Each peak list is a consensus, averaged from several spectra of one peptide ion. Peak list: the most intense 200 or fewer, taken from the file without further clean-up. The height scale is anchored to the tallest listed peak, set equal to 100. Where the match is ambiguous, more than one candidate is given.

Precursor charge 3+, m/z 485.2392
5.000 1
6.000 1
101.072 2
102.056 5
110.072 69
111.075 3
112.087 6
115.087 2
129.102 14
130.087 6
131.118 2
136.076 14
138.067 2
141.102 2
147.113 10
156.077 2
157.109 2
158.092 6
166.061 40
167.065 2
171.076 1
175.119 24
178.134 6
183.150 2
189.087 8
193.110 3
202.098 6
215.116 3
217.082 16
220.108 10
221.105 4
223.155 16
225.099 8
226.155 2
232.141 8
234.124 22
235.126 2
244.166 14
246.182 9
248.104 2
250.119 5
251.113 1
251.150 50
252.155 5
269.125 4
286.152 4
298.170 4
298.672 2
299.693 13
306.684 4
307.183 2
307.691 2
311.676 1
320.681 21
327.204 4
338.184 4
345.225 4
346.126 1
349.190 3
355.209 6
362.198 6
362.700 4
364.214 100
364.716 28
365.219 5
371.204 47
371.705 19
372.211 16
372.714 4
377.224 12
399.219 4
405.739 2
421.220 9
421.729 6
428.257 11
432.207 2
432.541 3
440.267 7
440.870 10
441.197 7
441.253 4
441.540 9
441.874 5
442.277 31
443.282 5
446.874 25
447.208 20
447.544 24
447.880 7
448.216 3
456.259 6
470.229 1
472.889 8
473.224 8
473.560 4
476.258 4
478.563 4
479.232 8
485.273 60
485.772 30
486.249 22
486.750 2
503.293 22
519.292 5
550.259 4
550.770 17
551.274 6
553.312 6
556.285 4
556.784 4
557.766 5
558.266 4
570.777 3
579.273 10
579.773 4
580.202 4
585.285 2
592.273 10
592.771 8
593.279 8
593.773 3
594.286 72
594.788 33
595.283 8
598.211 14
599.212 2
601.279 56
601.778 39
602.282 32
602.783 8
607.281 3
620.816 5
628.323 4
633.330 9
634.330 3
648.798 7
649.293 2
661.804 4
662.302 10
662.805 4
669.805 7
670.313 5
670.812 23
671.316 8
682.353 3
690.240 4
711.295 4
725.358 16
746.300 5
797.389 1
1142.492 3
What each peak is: 175.119 (y1 +R), 232.141 (y2 +G), 345.225 (y3 +I), 442.277 (y4 +P), 299.693 (y5 2+ +R), 364.214 (y6 2+ +E), 421.729 (y7 2+ +D), 550.770 (y9 2+ +EE), 670.812 (y11 2+ +HS[Oxidation]), 447.544 (y11 3+), 251.150 (b2 +IH), 157.109 (y1-H2O), 158.092 (y1-NH3), 215.116 (y2-NH3), 355.209 (y6-H2O 2+), 661.804 (y11-H2O 2+), 662.302 (y11-NH3 2+), 223.155 (a2), 479.232 (prec-H2O 3+), 102.056 (imm E), 110.072 (imm H), 112.087 (imm R-NH3), 111.075 (imm H 13C), 252.155 (b2 13C), 364.716 (y6 2+ 13C), 365.219 (y6 2+ 13C2), 443.282 (y4 13C), 447.880 (y11 3+ 13C), 448.216 (y11 3+ 13C2), 551.274 (y9 2+ 13C), 662.805 (y11-NH3 2+ 13C), 671.316 (y11 2+ 13C)
First choice: IHS[Oxidation]EEDERPIGR
Match confidence: 0.99
Modified residues: oxidation on S3; Molecular formula: C59H96N20O23; Theoretical neutral mass: 1452.6957 Da; Share of listed intensity explained: 32%; Cleavages seen: 10 of 11; Protein match: DNA-directed RNA polymerase subunit alpha (rpoA, P0A7Z4); Residues: 159-170; Order taken from the database: none

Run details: Biological source: Escherichia coli. These are HCD spectra.